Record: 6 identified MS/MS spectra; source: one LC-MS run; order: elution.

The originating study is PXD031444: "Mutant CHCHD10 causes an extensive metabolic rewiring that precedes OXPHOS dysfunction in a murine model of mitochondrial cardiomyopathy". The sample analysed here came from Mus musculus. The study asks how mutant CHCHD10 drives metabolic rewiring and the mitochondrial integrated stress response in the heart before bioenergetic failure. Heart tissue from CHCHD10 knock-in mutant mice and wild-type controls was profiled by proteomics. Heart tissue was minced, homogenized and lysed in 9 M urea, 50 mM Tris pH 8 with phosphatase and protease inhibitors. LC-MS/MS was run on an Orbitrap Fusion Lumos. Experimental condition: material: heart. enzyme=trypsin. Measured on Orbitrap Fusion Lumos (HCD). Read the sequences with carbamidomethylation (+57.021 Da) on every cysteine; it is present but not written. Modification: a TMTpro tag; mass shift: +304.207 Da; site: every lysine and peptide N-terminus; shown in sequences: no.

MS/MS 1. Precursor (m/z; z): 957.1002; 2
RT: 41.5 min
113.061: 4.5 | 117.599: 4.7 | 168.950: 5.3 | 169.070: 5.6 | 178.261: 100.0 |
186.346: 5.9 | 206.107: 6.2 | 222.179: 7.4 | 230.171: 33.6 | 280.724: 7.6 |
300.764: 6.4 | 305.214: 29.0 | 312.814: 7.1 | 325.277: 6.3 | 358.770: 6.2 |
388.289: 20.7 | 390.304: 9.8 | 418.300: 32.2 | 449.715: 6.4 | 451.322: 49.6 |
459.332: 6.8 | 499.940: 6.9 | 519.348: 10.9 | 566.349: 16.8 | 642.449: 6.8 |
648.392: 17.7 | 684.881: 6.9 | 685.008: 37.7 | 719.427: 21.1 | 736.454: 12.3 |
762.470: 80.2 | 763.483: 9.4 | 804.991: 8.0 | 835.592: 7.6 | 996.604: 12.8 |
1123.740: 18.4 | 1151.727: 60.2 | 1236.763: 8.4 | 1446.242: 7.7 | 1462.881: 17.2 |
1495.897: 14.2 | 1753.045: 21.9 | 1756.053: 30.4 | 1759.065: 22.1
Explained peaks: 451.322 (y1 +K) | 566.349 (y2 +D) | 762.470 (y4 +PV) | 1495.897 (y8) | 418.300 (b1 +L) | 519.348 (b2 +T) | 648.392 (b3 +E) | 719.427 (b4 +A) | 1151.727 (b5 +K) | 1462.881 (b8 +PVD) | 390.304 (a1) | 1123.740 (a5) | 305.214 (intact tag)
Hits:
- LTEAKPVDK: 99%
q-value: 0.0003
Stretches of unproven order: P6-V7

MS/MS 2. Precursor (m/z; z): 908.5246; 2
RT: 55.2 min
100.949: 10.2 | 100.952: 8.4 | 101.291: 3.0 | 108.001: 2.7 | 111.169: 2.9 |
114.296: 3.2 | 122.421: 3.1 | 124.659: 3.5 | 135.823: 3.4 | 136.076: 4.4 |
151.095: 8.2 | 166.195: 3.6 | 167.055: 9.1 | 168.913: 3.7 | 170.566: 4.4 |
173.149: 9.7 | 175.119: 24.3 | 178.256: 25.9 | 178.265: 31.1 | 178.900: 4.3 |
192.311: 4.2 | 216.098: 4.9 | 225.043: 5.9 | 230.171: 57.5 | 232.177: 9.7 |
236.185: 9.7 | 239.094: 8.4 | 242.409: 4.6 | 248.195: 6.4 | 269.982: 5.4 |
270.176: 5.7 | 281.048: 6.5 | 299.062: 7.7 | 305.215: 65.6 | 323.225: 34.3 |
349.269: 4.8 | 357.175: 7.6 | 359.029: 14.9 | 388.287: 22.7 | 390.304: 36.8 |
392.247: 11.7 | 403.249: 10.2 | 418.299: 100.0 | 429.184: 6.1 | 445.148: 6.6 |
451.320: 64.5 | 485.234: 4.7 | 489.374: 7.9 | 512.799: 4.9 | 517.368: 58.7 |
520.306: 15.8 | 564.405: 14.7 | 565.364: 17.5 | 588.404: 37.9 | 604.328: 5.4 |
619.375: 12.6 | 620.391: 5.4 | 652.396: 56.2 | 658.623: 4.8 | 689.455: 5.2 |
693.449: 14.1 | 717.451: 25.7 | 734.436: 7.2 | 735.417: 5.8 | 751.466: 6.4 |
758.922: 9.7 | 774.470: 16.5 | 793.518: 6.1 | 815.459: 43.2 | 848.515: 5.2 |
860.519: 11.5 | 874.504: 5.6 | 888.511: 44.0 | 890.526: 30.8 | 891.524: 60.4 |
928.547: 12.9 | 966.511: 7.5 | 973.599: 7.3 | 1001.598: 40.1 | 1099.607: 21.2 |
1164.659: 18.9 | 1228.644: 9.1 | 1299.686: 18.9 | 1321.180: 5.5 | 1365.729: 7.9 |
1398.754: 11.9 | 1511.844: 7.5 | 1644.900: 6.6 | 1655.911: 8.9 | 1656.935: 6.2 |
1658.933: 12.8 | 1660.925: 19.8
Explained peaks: 451.320 (y1 +K) | 565.364 (y2 +N) | 652.396 (y3 +S) | 815.459 (y4 +Y) | 928.547 (y5 +L) | 1099.607 (y7 +GN) | 1228.644 (y8 +E) | 1299.686 (y9 +A) | 1398.754 (y10 +V) | 418.299 (b1 +L) | 517.368 (b2 +V) | 588.404 (b3 +A) | 717.451 (b4 +E) | 774.470 (b5 +G) | 888.511 (b6 +N) | 1001.598 (b7 +L) | 1164.659 (b8 +Y) | 1365.729 (b10 +SN) | 390.304 (a1) | 489.374 (a2) | 689.455 (a4) | 860.519 (a6) | 973.599 (a7) | 357.175 (internal VAEG) | 136.076 (imm(Y)) | 305.215 (intact tag)
Hits:
- LVAEGNLYSNK: 99%
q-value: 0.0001
Stretches of unproven order: none

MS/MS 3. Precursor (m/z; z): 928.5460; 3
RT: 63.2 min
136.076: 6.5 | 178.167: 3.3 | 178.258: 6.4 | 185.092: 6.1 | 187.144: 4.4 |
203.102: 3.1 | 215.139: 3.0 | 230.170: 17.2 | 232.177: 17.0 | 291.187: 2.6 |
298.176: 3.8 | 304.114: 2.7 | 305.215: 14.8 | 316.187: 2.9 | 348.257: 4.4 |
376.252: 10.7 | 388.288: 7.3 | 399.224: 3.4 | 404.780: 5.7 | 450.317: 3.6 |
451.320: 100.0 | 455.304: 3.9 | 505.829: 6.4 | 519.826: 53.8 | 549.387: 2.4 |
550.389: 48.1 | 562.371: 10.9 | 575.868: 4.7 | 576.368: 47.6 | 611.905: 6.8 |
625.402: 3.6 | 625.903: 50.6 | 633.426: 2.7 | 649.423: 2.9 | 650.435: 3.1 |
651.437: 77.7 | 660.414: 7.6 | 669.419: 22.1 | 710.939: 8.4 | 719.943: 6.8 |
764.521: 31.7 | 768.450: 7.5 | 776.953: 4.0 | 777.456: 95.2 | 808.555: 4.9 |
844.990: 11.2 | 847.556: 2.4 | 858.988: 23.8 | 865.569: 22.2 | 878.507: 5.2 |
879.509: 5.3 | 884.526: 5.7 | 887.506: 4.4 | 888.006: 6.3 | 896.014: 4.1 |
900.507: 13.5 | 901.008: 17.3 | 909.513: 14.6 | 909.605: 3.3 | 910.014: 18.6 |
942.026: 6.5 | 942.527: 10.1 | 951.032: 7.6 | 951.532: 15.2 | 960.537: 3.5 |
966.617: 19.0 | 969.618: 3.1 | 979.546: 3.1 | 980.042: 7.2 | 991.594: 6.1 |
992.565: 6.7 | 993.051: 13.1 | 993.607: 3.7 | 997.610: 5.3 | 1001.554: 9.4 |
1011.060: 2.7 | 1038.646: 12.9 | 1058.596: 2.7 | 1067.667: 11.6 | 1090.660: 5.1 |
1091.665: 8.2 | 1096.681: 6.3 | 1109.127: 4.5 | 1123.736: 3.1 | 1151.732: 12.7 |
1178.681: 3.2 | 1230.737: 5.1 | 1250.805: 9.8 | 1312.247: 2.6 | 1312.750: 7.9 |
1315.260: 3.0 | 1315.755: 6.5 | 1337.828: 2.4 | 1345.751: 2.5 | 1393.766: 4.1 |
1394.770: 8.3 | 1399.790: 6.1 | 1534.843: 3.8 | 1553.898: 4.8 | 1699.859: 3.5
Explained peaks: 451.320 (y1 +K) | 550.389 (y2 +V) | 651.437 (y3 +T) | 764.521 (y4 +L) | 865.569 (y5 +T) | 966.617 (y6 +T) | 1067.667 (y7 +T) | 1230.737 (y8 +Y) | 1345.751 (y9 +D) | 376.252 (b1 +A) | 808.555 (b2 +K) | 404.780 (b2 2+) | 909.605 (b3 +T) | 455.304 (b3 2+) | 1038.646 (b4 +E) | 519.826 (b4 2+) | 1151.732 (b5 +I) | 576.368 (b5 2+) | 1250.805 (b6 +V) | 625.903 (b6 2+) | 1337.828 (b7 +S) | 669.419 (b7 2+) | 719.943 (b8 2+ +T) | 1553.898 (b9 +D) | 777.456 (b9 2+) | 858.988 (b10 2+ +Y) | 909.513 (b11 2+ +T) | 633.426 (y3-H2O) | 847.556 (y5-H2O) | 979.546 (y15-H2O 2+) | 660.414 (b7-H2O 2+) | 710.939 (b8-H2O 2+) | 768.450 (b9-H2O 2+) | 900.507 (b11-H2O 2+) | 951.032 (b12-H2O 2+) | 1001.554 (b13-H2O 2+) | 1058.596 (b14-NH3 2+) | 348.257 (a1) | 1123.736 (a5) | 185.092 (internal TT-H2O) | 187.144 (internal TL-CO) | 203.102 (internal TT) | 215.139 (internal TL) | 298.176 (internal TTL-H2O) | 304.114 (internal STD) | 316.187 (internal TTL) | 136.076 (imm(Y)) | 305.215 (intact tag) | 901.008 (b11-H2O 2+ 13C) | 910.014 (b11 2+ 13C) | 951.532 (b12-H2O 2+ 13C) | 980.042 (y15-H2O 2+ 13C)
Hits:
- AKTEIVSTDYTTTLTVK: 99%
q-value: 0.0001
Stretches of unproven order: none

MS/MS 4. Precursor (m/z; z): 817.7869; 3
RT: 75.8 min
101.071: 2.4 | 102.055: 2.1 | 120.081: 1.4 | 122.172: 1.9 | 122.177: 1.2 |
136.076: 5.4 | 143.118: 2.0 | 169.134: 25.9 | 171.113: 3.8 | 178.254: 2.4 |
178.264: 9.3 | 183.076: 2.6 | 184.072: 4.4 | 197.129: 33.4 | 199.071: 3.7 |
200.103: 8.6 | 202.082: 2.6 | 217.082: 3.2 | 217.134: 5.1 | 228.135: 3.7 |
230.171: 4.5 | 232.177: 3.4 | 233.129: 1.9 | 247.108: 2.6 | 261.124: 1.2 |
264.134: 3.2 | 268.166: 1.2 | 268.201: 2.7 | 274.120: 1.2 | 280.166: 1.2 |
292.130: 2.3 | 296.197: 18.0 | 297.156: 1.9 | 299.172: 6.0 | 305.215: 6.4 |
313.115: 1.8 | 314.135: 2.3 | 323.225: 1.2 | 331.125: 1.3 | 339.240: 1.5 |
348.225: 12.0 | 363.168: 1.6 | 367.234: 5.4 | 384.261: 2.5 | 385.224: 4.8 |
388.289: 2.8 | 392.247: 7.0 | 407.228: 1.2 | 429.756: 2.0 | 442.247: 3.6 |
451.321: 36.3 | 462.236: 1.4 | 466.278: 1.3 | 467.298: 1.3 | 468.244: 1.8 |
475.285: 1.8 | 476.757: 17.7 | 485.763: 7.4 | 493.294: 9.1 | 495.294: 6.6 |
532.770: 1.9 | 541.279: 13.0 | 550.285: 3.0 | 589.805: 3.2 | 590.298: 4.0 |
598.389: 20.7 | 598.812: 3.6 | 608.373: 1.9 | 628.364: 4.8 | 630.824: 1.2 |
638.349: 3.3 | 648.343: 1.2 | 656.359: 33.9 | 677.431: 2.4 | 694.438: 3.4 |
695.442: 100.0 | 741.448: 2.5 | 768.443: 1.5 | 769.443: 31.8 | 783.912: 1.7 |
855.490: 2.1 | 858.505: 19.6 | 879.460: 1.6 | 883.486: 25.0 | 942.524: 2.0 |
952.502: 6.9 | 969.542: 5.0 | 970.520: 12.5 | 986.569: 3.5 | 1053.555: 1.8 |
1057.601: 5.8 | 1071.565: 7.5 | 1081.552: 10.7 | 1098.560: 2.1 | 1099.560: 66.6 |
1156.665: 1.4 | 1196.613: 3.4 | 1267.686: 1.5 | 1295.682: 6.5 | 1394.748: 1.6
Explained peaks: 451.321 (y1 +K) | 598.389 (y2 +F) | 695.442 (y3 +P) | 348.225 (y3 2+) | 858.505 (y4 +Y) | 429.756 (y4 2+) | 986.569 (y5 +Q) | 1057.601 (y6 +A) | 1156.665 (y7 +V) | 392.247 (b1 +S) | 493.294 (b2 +T) | 656.359 (b3 +Y) | 769.443 (b4 +L) | 883.486 (b5 +N) | 970.520 (b6 +S) | 1099.560 (b7 +E) | 1196.613 (b8 +P) | 1295.682 (b9 +V) | 1394.748 (b10 +V) | 677.431 (y3-H2O) | 969.542 (y5-NH3) | 475.285 (b2-H2O) | 638.349 (b3-H2O) | 952.502 (b6-H2O) | 1081.552 (b7-H2O) | 741.448 (a4) | 855.490 (a5) | 942.524 (a6) | 1071.565 (a7) | 1267.686 (a9) | 143.118 (internal VA-CO) | 169.134 (internal PV-CO) | 171.113 (internal VA) | 184.072 (internal NS-H2O) | 197.129 (internal PV) | 199.071 (internal SE-H2O) | 200.103 (internal AQ) | 202.082 (internal NS) | 217.082 (internal SE) | 228.135 (internal LN) | 233.129 (internal YP-CO) | 261.124 (internal YP) | 264.134 (internal QY-CO) | 292.130 (internal QY) | 296.197 (internal PVV) | 299.172 (internal VAQ) | 313.115 (internal NSE-H2O) | 314.135 (internal SEP) | 331.125 (internal NSE) | 363.168 (internal AQY) | 367.234 (internal PVVA) | 462.236 (internal VAQY) | 495.294 (internal PVVAQ) | 101.071 (imm(Q)) | 102.055 (imm(E)) | 120.081 (imm(F)) | 136.076 (imm(Y)) | 305.215 (intact tag)
Hits:
- STYLNSEPVVAQYPFK: 99%
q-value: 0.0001
Stretches of unproven order: none

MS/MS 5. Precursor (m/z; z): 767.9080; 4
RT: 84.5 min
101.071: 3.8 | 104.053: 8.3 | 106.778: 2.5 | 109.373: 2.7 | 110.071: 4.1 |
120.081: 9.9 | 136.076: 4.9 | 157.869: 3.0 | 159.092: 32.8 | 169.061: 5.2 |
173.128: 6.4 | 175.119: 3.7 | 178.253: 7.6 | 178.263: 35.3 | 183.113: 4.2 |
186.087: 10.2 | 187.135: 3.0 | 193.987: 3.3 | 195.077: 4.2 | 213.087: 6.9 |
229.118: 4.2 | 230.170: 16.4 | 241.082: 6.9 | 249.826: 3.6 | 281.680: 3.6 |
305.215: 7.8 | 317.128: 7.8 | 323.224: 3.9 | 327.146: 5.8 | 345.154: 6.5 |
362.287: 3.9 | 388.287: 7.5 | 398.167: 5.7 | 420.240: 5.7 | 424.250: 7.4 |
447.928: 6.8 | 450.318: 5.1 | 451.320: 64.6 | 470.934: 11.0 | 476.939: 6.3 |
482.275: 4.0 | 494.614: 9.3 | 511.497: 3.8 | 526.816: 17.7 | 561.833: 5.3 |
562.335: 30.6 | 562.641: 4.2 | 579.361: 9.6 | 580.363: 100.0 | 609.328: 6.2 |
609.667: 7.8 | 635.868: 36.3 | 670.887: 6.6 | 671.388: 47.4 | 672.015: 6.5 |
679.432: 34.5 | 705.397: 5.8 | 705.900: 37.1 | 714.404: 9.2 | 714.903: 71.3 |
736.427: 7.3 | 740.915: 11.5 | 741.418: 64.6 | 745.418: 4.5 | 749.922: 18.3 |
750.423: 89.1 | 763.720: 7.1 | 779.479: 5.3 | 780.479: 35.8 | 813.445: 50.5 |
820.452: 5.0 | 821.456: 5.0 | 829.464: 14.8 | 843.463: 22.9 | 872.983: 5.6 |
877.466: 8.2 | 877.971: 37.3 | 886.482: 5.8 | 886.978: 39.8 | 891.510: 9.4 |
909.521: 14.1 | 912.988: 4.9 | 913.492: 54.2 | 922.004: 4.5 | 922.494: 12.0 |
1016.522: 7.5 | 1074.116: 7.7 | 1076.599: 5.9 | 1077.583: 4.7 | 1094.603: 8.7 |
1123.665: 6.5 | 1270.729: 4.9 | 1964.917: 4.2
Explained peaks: 451.320 (y1 +K) | 580.363 (y2 +E) | 679.432 (y3 +V) | 780.479 (y4 +T) | 909.521 (y5 +E) | 1094.603 (y7 +GQ) | 420.240 (b1 +D) | 526.816 (b4 2+ +KAE) | 1123.665 (b5 +A) | 562.335 (b5 2+) | 1270.729 (b6 +F) | 635.868 (b6 2+) | 671.388 (b7 2+ +A) | 714.903 (b8 2+ +S) | 750.423 (b9 2+ +A) | 843.463 (b10 2+ +W) | 886.978 (b11 2+ +S) | 922.494 (b12 2+ +A) | 1016.522 (b14 2+ +MG) | 281.680 (y2-H2O 2+) | 891.510 (y5-H2O) | 1076.599 (y7-H2O) | 1077.583 (y7-NH3) | 705.900 (b8-H2O 2+) | 741.418 (b9-H2O 2+) | 877.971 (b11-H2O 2+) | 913.492 (b12-H2O 2+) | 186.087 (internal GQ) | 229.118 (internal VE) | 317.128 (internal MGQ) | 327.146 (internal SAW-H2O) | 345.154 (internal SAW) | 101.071 (imm(Q)) | 104.053 (imm(M)) | 120.081 (imm(F)) | 159.092 (imm(W)) | 305.215 (intact tag)
Hits:
- DKAEAFASAWSAMGQETVEK: 99%
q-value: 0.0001
Stretches of unproven order: K2-E4

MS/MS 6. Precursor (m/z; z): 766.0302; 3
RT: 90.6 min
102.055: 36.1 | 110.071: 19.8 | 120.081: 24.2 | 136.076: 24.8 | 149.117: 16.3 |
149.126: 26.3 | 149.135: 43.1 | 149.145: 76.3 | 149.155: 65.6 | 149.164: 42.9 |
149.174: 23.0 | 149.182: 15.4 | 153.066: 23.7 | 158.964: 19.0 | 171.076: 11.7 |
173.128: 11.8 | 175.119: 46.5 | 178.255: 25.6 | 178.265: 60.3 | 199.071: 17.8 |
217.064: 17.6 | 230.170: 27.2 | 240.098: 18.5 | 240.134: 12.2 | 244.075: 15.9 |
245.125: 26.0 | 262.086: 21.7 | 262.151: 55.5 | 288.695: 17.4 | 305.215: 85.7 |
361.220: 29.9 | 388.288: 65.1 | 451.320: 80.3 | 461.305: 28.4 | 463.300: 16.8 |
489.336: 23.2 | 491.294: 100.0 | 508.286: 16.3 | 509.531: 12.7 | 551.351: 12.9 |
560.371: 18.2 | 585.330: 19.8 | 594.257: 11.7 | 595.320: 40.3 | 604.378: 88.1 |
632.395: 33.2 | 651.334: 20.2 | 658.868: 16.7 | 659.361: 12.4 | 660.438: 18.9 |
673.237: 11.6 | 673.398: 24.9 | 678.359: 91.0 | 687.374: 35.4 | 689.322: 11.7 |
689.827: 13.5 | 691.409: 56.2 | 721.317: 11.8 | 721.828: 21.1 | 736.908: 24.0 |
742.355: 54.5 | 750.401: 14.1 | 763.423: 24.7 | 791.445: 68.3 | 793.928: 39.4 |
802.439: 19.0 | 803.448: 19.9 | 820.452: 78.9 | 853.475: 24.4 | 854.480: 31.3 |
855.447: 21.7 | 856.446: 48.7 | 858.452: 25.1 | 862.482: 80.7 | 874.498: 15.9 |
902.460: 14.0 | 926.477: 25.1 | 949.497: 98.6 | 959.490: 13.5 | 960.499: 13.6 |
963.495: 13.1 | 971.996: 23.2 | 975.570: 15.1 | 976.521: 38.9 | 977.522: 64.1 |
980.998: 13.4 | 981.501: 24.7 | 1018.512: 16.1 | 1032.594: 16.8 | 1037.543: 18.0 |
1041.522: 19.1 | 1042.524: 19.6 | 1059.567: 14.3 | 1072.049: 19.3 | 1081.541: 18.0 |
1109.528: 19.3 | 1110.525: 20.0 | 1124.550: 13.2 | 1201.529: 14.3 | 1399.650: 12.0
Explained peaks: 175.119 (y1 +R) | 262.151 (y2 +S) | 361.220 (y3 +V) | 508.286 (y4 +F) | 595.320 (y5 +S) | 742.355 (y6 +M[+15.9949]) | 855.447 (y7 +I) | 926.477 (y8 +A) | 491.294 (b1 +W) | 604.378 (b2 +L) | 691.409 (b3 +S) | 820.452 (b4 +E) | 949.497 (b5 +E) | 1109.528 (b6 +C) | 245.125 (y2-NH3) | 678.359 (y6-CH4SO) | 791.445 (y7-CH4SO) | 862.482 (y8-CH4SO) | 976.521 (y9-CH4SO) | 673.398 (b3-H2O) | 802.439 (b4-H2O) | 463.300 (a1) | 102.055 (imm(E)) | 120.081 (imm(F)) | 305.215 (intact tag) | 1110.525 (b6 13C)
Hits:
- WLSEECM[+15.9949]NAIM[+15.9949]SFVSR: 99%
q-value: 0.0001
Stretches of unproven order: M7-N8